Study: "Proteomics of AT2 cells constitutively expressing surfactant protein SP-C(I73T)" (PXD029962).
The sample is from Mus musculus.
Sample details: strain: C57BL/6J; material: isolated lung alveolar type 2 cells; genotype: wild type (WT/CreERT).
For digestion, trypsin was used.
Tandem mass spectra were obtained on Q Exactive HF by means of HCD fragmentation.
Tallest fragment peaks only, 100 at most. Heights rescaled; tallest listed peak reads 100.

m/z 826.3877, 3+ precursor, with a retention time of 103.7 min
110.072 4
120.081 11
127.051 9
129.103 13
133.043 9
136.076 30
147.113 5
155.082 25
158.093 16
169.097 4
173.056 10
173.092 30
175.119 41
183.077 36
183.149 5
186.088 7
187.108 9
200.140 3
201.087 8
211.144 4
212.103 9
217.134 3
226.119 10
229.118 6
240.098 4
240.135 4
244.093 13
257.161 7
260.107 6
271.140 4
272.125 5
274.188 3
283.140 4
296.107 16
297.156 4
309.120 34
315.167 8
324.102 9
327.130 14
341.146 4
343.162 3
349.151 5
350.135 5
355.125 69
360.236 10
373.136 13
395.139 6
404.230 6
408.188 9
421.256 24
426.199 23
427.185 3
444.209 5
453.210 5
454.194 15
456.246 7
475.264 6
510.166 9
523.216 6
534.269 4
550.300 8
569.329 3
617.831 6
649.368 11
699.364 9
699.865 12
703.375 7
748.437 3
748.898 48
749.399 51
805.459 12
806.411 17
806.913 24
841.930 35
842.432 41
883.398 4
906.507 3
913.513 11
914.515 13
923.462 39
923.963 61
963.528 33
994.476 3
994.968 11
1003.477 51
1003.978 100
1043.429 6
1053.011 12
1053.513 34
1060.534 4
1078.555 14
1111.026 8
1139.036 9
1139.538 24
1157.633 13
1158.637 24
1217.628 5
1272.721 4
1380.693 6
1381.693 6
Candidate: EAGDVC[+57.0215]YADVYRDGTGVVEFVR (high)
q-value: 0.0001
Taxon: Mus musculus
Ions assigned:
- 120.081: immonium F
- 133.043: immonium C(cam)
- 136.076: immonium Y
- 158.093: y1-NH3+
- 173.056: GD internal
- 173.092: a2+
- 175.119: y1+
- 183.077: b2-H2O+
- 201.087: b2+
- 229.118: VE internal
- 240.098: b3-H2O+
- 244.093: AGD internal
- 257.161: y2-NH3+
- 260.107: VC[+57.0215] internal
- 272.125: GDV internal
- 274.188: y2+
- 296.107: C[+57.0215]Y-CO internal
- 315.167: GTGV internal
- 324.102: C[+57.0215]Y internal
- 343.162: AGDV internal
- 350.135: YAD internal
- 355.125: b4-H2O+
- 373.136: b4+
- 395.139: C[+57.0215]YA internal
- 404.230: y3-NH3+
- 421.256: y3+
- 454.194: b5-H2O+
- 510.166: C[+57.0215]YAD internal
- 534.269: DVYR internal
- 550.300: y4+
- 617.831: y11++
- 649.368: y5+
- 699.364: y12++
- 699.865: y12++ M+1
- 748.437: y6+
- 748.898: y13++
- 749.399: y13++ M+1
- 805.459: y7+
- 806.411: y14++
- 806.913: y14++ M+1
- 841.930: y15++
- 842.432: y15++ M+1
- 906.507: y8+
- 923.462: y16++
- 923.963: y16++ M+1
- 963.528: y9+
- 994.476: y17-H2O++
- 994.968: y17-NH3++
- 1003.477: y17++
- 1003.978: y17++ M+1
- 1053.011: y18++
- 1060.534: y10-H2O+
- 1078.555: y10+
- 1139.036: y20++
- 1139.538: y20++ M+1
- 1217.628: y11-NH3+
- 1380.693: y12-NH3+
- 1381.693: y12-NH3+ M+1